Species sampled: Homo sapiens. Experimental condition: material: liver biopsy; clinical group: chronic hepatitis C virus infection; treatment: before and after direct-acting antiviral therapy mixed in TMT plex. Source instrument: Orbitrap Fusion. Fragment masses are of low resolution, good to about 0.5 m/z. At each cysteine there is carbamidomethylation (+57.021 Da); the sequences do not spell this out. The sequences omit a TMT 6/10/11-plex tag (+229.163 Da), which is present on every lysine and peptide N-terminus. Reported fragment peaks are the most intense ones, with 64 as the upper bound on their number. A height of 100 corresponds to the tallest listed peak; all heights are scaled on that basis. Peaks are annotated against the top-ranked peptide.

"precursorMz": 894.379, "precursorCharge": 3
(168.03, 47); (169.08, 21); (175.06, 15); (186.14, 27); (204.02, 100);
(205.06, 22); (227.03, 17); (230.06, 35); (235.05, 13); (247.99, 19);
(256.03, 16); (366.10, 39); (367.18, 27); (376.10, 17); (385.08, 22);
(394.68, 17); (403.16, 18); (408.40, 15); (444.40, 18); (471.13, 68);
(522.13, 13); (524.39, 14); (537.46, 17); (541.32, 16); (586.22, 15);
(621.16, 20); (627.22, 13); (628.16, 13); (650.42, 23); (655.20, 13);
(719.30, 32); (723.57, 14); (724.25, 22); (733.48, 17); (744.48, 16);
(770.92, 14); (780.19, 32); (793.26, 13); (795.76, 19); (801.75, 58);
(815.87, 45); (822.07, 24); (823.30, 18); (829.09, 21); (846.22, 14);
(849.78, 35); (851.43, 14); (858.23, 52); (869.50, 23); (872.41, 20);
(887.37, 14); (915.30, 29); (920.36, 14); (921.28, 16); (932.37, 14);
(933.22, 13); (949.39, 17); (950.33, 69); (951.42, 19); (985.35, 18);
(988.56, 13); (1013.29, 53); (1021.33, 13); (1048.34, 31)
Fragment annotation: no ion series assigned
Best candidate: no confident match
Measured neutral mass: 2680.115 Da